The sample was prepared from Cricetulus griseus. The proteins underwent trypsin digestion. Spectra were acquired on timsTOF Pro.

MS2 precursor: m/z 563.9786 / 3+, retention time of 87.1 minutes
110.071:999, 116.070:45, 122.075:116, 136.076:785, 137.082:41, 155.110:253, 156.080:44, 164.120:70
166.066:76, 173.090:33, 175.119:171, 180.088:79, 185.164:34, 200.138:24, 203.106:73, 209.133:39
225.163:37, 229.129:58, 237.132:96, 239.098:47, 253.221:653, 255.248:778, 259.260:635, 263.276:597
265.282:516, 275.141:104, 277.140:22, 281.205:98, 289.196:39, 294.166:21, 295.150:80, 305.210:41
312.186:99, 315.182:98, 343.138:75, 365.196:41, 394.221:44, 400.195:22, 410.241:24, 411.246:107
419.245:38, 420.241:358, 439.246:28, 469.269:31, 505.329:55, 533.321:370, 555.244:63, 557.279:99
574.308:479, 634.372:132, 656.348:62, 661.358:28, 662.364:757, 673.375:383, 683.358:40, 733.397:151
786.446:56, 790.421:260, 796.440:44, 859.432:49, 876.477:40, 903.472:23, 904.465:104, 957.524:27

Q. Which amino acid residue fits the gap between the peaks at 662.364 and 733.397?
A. The difference is 71.033, which corresponds to alanine (A), residue mass 71.037.

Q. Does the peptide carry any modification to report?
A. Yes: a TMTpro tag on the N-terminus.

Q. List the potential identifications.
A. [TMTpro]-DLEAGNIVYVHR, probability 99%

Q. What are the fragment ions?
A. 175.119 y1, 411.246 y3, 574.308 y4, 673.375 y5, 957.524 y8, 420.241 b1, 533.321 b2, 662.364 b3, 733.397 b4, 790.421 b5, 904.465 b6, 294.166 y2-H2O, 295.150 y2-NH3, 394.221 y3-NH3, 557.279 y4-NH3, 656.348 y5-NH3, 505.329 a2, 634.372 a3, 237.132 VH internal, 400.195 YVH internal, 110.071 imm. H, 136.076 imm. Y

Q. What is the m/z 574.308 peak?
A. m/z 574.308 is assigned as y4, that is, the last 4 residues (YVHR), charge 1+.

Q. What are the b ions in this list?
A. b1, b2, b3, b4, b5 and b6.